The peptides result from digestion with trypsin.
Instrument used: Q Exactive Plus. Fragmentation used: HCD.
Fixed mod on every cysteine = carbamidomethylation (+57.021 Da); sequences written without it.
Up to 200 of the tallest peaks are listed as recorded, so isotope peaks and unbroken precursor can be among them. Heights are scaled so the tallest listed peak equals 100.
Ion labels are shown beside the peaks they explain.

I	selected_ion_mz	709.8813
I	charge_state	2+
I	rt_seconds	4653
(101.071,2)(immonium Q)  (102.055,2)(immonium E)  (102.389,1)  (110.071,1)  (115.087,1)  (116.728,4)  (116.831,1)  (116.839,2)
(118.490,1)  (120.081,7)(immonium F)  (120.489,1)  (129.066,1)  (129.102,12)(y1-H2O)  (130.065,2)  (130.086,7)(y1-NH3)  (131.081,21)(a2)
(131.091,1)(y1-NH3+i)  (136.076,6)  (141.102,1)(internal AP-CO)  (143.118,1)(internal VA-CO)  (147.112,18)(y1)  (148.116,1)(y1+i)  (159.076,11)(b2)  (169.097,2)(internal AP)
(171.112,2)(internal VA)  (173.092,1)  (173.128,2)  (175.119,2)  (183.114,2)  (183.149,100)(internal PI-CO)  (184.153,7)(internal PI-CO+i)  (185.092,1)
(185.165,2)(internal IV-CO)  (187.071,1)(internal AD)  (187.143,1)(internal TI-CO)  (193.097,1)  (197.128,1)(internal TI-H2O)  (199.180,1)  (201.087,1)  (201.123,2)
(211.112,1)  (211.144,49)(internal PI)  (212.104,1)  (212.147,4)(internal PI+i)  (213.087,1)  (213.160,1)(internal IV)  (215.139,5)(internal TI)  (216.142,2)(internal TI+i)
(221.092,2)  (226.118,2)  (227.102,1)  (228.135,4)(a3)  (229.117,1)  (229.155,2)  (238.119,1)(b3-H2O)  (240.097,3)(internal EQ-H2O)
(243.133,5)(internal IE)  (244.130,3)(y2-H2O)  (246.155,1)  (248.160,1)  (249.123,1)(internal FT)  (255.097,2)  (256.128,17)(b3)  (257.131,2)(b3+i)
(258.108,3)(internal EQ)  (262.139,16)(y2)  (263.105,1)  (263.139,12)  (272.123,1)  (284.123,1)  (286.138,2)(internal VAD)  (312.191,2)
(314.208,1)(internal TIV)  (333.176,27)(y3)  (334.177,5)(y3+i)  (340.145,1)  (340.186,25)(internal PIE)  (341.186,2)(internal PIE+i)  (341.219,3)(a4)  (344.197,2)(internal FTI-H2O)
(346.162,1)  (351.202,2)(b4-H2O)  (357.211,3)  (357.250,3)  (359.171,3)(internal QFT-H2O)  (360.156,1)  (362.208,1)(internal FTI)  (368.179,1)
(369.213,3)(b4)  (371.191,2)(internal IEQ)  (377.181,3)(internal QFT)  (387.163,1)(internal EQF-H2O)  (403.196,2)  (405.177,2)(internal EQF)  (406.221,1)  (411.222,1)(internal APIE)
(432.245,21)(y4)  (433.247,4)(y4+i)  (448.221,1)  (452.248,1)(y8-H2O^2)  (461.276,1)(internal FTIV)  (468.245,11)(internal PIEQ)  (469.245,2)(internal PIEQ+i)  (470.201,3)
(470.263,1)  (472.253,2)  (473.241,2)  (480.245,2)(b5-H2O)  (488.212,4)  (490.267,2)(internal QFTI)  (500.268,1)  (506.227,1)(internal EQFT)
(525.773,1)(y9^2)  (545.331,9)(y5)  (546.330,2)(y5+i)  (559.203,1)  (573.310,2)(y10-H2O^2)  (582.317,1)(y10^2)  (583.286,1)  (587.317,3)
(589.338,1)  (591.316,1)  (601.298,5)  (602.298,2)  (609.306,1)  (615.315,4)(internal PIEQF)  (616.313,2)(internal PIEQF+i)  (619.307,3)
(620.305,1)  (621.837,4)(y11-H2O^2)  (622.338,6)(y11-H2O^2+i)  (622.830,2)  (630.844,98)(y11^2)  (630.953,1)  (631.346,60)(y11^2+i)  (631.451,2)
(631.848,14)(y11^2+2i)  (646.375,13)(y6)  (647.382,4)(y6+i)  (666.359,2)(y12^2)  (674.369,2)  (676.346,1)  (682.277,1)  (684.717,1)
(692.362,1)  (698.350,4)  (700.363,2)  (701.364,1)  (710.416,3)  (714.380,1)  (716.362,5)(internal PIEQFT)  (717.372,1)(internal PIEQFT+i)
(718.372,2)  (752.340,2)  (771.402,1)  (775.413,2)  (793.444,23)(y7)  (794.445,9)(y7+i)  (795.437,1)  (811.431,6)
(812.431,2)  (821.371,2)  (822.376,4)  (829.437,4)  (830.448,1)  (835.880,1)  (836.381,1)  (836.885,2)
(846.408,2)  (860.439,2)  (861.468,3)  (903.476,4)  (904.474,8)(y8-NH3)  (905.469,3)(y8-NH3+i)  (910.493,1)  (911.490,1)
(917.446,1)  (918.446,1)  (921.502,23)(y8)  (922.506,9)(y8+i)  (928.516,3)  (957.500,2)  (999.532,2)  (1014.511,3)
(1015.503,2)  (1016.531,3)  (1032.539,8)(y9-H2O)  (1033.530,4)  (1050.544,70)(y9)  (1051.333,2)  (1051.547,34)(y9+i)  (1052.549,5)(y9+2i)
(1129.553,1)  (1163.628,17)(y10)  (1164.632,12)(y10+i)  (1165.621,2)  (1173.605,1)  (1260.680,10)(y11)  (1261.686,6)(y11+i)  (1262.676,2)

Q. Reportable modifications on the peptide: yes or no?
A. No, none to report.

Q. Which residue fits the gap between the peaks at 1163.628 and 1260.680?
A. That is a gap of 97.052, so it matches proline (P) (residue mass 97.053).

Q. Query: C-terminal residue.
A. Lysine [K].

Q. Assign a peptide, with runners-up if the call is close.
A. SAPIEQFTIVADK
Posterior probability: 99%
Probable second peptide in the scan: SGFDGPWTSEPLK [z=2] - 357.25 (y3); 674.37 (y6); 957.50 (y8); 1129.55 (y10)